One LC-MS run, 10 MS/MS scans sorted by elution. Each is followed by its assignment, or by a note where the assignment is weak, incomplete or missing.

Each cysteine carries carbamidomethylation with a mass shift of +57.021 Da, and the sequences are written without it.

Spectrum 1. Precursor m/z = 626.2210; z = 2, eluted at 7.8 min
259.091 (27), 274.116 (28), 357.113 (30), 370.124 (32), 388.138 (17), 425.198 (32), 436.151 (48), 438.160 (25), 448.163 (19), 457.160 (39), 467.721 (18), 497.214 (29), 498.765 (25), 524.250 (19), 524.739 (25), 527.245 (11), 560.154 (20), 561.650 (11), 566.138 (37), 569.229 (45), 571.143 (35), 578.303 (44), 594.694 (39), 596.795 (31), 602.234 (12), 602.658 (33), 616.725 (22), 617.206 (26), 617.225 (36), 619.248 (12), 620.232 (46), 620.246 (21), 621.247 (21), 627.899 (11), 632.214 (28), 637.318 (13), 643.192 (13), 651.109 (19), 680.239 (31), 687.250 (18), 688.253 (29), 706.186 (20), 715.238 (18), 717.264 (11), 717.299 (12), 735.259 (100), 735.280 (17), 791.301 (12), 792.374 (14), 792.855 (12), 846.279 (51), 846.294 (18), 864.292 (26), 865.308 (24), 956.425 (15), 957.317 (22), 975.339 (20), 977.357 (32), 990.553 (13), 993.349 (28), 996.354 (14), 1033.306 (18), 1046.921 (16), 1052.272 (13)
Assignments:
y4 620.232
y5 +D 735.259
y6 +E 864.292
y7 +E 993.349
b2 +EE 259.091
b3 +E 388.138
b5 +ED 632.214
y6-H2O 846.294
y7-H2O 975.339
b3-H2O 370.124
b6-H2O 715.238
parent-H2O^2+ 617.206
Top candidate: EEEEDTY[+79.9663]EK, probability 99%
Modifications: phosphorylation on Y7; Monoisotopic mass: 1250.4228 Da; Intensity explained: 24%

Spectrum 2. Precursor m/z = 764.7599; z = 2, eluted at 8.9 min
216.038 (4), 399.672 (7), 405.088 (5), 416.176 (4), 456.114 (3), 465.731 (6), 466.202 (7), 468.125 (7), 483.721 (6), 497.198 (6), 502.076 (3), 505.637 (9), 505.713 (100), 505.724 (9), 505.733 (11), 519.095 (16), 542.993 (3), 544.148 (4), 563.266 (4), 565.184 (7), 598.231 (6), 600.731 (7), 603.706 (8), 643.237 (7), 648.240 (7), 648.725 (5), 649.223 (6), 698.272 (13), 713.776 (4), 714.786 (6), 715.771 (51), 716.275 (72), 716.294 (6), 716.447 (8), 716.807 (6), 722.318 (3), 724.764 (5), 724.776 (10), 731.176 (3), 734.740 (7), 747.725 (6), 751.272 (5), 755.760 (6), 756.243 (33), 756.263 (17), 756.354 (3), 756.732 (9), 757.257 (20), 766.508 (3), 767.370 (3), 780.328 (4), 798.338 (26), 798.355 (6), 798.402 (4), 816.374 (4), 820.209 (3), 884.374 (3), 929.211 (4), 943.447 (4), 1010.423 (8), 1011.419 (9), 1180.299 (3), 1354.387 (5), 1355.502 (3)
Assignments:
y5 798.338
y5^2+ 399.672
y7 +PD 1010.423
y7^2+ 505.713
y9^2+ +CD 643.237
b3 +Y[+79.9663]CD 519.095
b5 +PD 731.176
b9 1354.387
y5-H2O 780.328
y7-NH3^2+ 497.198
b8-H2O 1180.299
a1 216.038
parent-H3PO4^2+ 715.771
parent-H2O^2+ 755.760
parent-NH3^2+ 756.243
int(SY[+79.9663]H) 468.125
parent-H3PO4^2+ 13C 716.275
y7 13C 1011.419
Top candidate: Y[+79.9663]CDPDSY[+79.9663]HRR, probability 90%
Modifications: phosphorylation on Y1 and phosphorylation on Y7; Monoisotopic mass: 1527.5003 Da; Intensity explained: 56%

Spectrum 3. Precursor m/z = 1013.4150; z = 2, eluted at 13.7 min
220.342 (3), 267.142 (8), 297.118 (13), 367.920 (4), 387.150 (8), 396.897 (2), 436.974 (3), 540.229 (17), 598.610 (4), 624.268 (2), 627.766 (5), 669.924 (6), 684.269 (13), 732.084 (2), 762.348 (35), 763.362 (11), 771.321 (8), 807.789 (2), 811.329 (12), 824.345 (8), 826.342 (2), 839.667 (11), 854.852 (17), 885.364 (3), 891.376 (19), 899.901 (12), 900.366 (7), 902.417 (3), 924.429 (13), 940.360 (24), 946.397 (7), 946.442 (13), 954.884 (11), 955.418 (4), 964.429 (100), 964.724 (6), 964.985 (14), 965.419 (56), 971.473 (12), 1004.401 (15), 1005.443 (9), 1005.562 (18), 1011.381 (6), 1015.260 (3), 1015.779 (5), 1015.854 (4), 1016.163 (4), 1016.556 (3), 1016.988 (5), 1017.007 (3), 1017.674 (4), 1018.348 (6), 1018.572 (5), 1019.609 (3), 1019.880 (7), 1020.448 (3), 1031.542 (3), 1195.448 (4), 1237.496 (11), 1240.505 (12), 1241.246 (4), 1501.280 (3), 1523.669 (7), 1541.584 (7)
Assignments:
y7 885.364
y10 +SQH 1237.496
y14^2+ 811.329
y15^2+ +S 854.852
b10 1004.401
b17^2+ 940.360
y8-H3PO4 924.429
y14-H3PO4 1523.669
y14-H3PO4^2+ 762.348
b4-H2O 387.150
b8-H2O 771.321
b17-H3PO4^2+ 891.376
parent-H3PO4^2+ 964.429
Top candidate: TESSPSEASQHSMQS[+79.9663]PQK, probability 65%; alternatively TESSPSEASQHS[+79.9663]MQSPQK, probability 20%

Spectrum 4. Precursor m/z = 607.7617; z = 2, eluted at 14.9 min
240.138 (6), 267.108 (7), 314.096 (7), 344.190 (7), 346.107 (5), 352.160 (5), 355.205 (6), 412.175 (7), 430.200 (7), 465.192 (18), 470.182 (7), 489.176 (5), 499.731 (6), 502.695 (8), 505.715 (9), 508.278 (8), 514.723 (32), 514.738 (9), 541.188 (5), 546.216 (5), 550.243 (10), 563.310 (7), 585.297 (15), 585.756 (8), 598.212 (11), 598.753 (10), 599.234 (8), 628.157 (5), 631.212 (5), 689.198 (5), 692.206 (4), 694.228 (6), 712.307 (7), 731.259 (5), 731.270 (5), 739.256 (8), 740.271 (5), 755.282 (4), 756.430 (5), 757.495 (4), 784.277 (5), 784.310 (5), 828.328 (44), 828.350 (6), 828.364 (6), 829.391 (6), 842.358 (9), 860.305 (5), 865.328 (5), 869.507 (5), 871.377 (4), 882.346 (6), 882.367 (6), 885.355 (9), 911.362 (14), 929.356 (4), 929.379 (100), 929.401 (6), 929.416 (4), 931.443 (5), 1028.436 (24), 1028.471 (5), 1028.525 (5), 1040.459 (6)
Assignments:
y3 +HAK 355.205
y5 +TE 585.297
y6 +Y[+79.9663] 828.328
y7 +T 929.379
y7^2+ 465.192
y8 +V 1028.436
y8^2+ 514.723
y9^2+ +A 550.243
b6 731.270
b7 +E 860.305
y7-H2O 911.362
y8-H2O^2+ 505.715
parent-H2O^2+ 598.753
parent-NH3^2+ 599.234
int(EH) 267.108
Top candidate: DAVTY[+79.9663]TEHAK, probability 99%
Modifications: phosphorylation on Y5; Monoisotopic mass: 1213.5016 Da; Intensity explained: 51%

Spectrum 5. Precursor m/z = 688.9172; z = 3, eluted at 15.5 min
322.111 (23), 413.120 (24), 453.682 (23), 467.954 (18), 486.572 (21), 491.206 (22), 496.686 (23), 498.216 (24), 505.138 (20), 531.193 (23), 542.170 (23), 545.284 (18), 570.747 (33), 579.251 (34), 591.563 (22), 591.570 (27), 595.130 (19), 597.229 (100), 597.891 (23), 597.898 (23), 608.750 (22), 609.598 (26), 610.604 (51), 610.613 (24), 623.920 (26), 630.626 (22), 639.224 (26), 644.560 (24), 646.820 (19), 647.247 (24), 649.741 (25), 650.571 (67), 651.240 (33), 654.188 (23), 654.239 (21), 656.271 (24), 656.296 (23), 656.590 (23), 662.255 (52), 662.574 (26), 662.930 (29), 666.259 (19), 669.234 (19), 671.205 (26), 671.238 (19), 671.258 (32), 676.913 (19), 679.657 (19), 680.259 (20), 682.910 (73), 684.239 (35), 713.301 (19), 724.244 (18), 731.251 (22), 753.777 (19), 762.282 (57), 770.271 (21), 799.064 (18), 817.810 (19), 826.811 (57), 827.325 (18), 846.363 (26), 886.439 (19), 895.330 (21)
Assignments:
y8^2+ 491.206
y12^2+ 762.282
y13^2+ +E 826.811
y14^2+ +H 895.330
y14^3+ 597.229
y15^3+ +C 650.571
b3 +DCH 413.120
b4 +E 542.170
b5 +E 671.205
b6 +V 770.271
y7-H2O^2+ 453.682
y10-H2O^2+ 639.224
y12-NH3^2+ 753.777
y13-H2O^2+ 817.810
parent-H2O^3+ 682.910
Top candidate: DCHEEVY[+79.9663]AGSHQY[+79.9663]PGR, probability 45%; alternatively DCHEEVYAGS[+79.9663]HQY[+79.9663]PGR, probability 35%; alternatively DCHEEVY[+79.9663]AGS[+79.9663]HQYPGR, probability 10%

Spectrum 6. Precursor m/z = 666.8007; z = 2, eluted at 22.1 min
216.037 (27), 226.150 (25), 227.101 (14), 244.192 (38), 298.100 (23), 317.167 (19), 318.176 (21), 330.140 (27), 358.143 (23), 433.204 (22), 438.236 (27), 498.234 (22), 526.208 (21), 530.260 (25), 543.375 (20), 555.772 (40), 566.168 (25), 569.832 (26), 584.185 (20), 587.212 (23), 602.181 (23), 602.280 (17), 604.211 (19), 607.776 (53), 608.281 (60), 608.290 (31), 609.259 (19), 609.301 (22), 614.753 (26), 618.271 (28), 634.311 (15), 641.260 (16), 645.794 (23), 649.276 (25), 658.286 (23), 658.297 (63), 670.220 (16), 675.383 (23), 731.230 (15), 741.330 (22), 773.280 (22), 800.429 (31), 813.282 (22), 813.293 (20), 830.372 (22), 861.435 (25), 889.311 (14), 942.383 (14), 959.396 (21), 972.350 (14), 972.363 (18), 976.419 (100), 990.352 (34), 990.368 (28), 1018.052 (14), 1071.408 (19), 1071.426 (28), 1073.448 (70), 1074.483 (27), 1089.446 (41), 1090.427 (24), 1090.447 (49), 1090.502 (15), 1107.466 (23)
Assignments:
y9 1073.448
b3 +MKG 317.167
b7 889.311
b8 +T 990.368
b9 +V 1089.446
b8-H2O 972.350
b9-H2O 1071.426
parent-NH3^2+ 658.286
b9 13C 1090.447
Top candidate: MKGDY[+79.9663]DVTVPK, probability 90%
Modifications: phosphorylation on Y5; Monoisotopic mass: 1331.5833 Da; Intensity explained: 17%

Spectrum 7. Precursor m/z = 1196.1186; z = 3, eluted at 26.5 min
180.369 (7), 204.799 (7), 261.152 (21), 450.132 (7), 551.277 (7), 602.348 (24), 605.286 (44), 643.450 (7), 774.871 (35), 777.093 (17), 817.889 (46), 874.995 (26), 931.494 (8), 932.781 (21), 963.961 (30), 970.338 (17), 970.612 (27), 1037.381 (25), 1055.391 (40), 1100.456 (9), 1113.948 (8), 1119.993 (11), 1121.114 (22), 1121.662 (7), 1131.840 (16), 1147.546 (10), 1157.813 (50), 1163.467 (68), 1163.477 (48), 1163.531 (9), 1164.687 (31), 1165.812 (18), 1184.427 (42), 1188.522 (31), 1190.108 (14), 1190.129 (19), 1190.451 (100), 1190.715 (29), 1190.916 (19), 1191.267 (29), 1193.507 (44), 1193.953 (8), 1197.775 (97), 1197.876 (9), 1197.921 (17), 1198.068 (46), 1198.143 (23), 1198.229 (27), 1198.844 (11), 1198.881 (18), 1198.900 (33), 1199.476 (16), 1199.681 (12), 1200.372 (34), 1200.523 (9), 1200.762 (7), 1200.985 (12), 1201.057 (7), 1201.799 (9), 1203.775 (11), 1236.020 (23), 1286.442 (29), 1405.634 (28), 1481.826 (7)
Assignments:
y2 +NK 261.152
y5 +VLE 602.348
y18^2+ 1100.456
b21^2+ 1286.442
parent-H3PO4^3+ 1163.467
parent-H2O^3+ 1190.108
parent-NH3^3+ 1190.451
Top candidate: EGEET[+79.9663]EGSEEDDKENDKT[+79.9663]EEMPNDSVLENK, probability 25%; alternatively EGEET[+79.9663]EGS[+79.9663]EEDDKENDKTEEMPNDSVLENK, probability 20%; alternatively EGEETEGS[+79.9663]EEDDKENDKT[+79.9663]EEMPNDSVLENK, probability 5%

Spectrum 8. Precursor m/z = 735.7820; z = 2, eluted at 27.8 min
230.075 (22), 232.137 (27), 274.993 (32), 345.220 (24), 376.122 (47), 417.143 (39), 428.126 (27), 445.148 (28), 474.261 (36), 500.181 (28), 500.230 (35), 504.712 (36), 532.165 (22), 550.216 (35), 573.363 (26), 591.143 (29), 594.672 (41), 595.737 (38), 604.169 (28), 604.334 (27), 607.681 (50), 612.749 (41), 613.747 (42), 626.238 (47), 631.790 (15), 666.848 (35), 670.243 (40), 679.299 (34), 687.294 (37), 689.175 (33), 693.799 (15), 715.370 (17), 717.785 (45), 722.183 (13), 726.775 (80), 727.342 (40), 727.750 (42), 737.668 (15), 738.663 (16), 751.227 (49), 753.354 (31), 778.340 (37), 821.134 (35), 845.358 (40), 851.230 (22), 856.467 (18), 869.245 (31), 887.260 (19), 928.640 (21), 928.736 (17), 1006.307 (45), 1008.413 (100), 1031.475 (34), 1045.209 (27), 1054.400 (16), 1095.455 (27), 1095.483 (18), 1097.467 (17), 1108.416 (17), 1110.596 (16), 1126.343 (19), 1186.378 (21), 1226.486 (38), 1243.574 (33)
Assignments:
y2 +GR 232.137
y3 +I 345.220
y4 +E 474.261
y6 +Y[+79.9663]Q 845.358
y7 +Y 1008.413
y7^2+ 504.712
y8 +S 1095.455
y9^2+ +E 612.749
b3 +DME 376.122
b6 +SYY[+79.9663] 869.245
b8 +QE 1126.343
b6-H2O 851.230
parent-H2O^2+ 726.775
Top candidate: DMESYY[+79.9663]QEIGR, probability 99%
Modifications: phosphorylation on Y6; Monoisotopic mass: 1469.5534 Da; Intensity explained: 26%

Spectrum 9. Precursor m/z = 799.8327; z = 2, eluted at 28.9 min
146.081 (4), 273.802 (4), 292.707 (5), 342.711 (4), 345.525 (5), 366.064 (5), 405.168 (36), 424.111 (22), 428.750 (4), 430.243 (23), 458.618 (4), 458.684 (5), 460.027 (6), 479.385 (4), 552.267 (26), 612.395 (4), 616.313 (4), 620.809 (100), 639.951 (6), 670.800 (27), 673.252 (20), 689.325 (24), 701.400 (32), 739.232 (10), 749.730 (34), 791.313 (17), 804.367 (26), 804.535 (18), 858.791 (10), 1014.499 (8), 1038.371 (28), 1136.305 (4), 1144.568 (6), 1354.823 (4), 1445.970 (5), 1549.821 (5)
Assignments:
y4 430.243
y8 804.367
y12^2+ 620.809
b9 1038.371
parent-NH3^2+ 791.313
int(PPLED) 552.267
Top candidate: Y[+79.9663]DPPLEDGAMPSAR, probability 90%
Modifications: phosphorylation on Y1; Monoisotopic mass: 1597.6484 Da; Intensity explained: 40%

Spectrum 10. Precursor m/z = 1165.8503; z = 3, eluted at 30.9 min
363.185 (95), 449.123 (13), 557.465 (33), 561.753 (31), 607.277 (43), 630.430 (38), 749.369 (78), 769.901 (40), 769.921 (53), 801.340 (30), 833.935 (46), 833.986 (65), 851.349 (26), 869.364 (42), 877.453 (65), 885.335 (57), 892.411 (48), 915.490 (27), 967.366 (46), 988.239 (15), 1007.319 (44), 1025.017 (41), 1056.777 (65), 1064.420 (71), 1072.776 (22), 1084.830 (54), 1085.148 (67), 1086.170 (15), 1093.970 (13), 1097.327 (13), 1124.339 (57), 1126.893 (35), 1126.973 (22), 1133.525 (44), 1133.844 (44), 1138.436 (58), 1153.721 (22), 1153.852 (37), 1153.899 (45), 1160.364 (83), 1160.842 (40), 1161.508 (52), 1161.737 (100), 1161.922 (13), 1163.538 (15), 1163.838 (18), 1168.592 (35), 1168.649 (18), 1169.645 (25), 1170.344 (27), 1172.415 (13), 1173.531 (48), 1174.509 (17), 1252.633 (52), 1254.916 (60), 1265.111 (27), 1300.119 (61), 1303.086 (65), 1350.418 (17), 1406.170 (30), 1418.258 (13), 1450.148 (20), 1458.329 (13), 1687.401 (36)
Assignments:
y3 +ESK 363.185
y8 915.490
y15^2+ 769.921
y16^2+ +Q 833.935
y17^2+ +S 877.453
y24^2+ 1265.111
y20-NH3^2+ 1025.017
b9-H3PO4 869.364
Top candidate: DQPDGSSLS[+79.9663]PAQS[+79.9663]PSQSQPPAASSLREPGLESK, probability 25%; alternatively DQPDGSS[+79.9663]LSPAQS[+79.9663]PSQSQPPAASSLREPGLESK, probability 15%; alternatively DQPDGS[+79.9663]SLSPAQS[+79.9663]PSQSQPPAASSLREPGLESK, probability 10%

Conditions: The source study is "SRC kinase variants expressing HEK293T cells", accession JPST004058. Organism: Homo sapiens. The peptides come from proteins digested with trypsin.